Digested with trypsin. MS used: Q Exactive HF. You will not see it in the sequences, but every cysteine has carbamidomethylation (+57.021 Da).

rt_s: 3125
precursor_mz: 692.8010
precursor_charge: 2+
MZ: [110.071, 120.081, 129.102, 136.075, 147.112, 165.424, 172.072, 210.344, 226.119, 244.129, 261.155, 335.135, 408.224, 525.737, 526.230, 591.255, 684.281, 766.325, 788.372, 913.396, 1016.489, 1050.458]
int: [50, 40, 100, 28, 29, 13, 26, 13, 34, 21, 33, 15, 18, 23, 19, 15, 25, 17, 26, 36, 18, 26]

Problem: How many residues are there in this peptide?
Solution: Residue count: 11.

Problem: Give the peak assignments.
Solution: imm. H at 110.071 | imm. F at 120.081 | y1-18 at 129.102 | imm. Y at 136.075 | y1 at 147.112 | b2 at 172.072 | y2-17 at 244.129 | y2 at 261.155 | b3 at 335.135 | y3 at 408.224 | y8(2+) at 525.737 | p-17(2+) at 684.281 | y6 at 766.325 | y7 at 913.396 | y8 at 1050.458

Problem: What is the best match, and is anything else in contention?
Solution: NGYHFDNEFNK
Assignment confidence: 99%